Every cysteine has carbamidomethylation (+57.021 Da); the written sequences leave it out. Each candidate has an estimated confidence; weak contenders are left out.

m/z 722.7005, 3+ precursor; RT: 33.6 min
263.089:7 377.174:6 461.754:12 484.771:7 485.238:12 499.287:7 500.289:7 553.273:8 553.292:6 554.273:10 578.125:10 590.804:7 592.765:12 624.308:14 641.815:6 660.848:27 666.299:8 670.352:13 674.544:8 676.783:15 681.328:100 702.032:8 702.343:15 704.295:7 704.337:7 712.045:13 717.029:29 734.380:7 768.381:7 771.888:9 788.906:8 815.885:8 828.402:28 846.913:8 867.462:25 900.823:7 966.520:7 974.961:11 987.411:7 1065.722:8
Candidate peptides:
1. ALDAKPGDVVVDGTFGAGGYTR [0.90]
Mods: none
Chemical formula: C95H148N26O32
Monoisotopic mass: 2165.0753 Da
Bonds covered: 9 of 21
Protein match: Ribosomal RNA small subunit methyltransferase H (rsmH, B8H0A2)
Residues: 17-38
Species: Caulobacter vibrioides
Measured neutral mass: 2165.080 Da
Specificity: one end was not made by the enzyme
Residues the ladder does not order: A1-K5, P6-D8, V11-D12, G13-T14, G18-R22
Fragment ions:
263.089 7 n/a
377.174 6 n/a
461.754 12 n/a
484.771 7 n/a
485.238 12 n/a
499.287 7 b5
500.289 7 n/a
553.273 8 y5
553.292 6 n/a
554.273 10 n/a
578.125 10 n/a
590.804 7 b12 2+
592.765 12 n/a
624.308 14 y6
641.815 6 y13-NH3 2+
660.848 27 b14-H2O 2+
666.299 8 n/a
670.352 13 n/a
674.544 8 n/a
676.783 15 n/a
681.328 100 y7
702.032 8 n/a
702.343 15 n/a
704.295 7 n/a
704.337 7 n/a
712.045 13 n/a
717.029 29 parent-NH3 3+
734.380 7 b15-H2O 2+
768.381 7 b8
771.888 9 b16 2+
788.906 8 n/a
815.885 8 n/a
828.402 28 y8
846.913 8 n/a
867.462 25 b9
900.823 7 n/a
966.520 7 b10
974.961 11 n/a
987.411 7 n/a
1065.722 8 n/a

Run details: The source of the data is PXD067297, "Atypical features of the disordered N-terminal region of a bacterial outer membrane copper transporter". Biological source: Caulobacter vibrioides NA1000. Experimental condition: strain: NA1000; medium: PYE. Protease for the digest: trypsin. Measured on timsTOF Pro.